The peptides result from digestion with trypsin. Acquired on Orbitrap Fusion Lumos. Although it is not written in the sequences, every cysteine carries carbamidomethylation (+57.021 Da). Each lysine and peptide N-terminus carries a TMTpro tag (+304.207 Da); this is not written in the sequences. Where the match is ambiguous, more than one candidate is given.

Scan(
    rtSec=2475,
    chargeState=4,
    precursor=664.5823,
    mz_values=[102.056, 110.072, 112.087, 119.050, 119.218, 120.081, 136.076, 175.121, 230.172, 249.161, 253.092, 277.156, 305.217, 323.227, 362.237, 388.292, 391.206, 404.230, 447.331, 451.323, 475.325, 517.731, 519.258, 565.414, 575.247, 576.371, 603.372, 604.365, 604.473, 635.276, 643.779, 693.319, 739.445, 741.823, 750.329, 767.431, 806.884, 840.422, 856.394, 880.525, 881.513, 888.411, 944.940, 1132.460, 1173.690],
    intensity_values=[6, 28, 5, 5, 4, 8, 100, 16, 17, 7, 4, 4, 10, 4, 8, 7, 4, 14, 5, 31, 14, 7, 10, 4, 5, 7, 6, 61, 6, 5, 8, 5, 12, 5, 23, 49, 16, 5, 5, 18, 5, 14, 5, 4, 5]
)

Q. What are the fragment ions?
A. 175.121 y1, 404.230 y3, 519.258 y4, 517.731 y8++, 575.247 y9++, 643.779 y10++, 693.319 y11++, 750.329 y12++, 806.884 y13++, 888.411 y14++, 944.940 y15++, 362.237 b1, 475.325 b2, 604.365 b3, 767.431 b4, 880.525 b5, 1132.460 y9-NH3, 635.276 y10-NH3++, 741.823 y12-NH3++, 447.331 a2, 576.371 a3, 249.161 int. YL-CO, 277.156 int. YL, 102.056 E immonium, 110.072 H immonium, 112.087 R-NH3 immonium, 136.076 Y immonium, 305.217 tag ion

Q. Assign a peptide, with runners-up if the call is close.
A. GLEYLYLNVHDEDRDDQTR
Estimated confidence: 0.99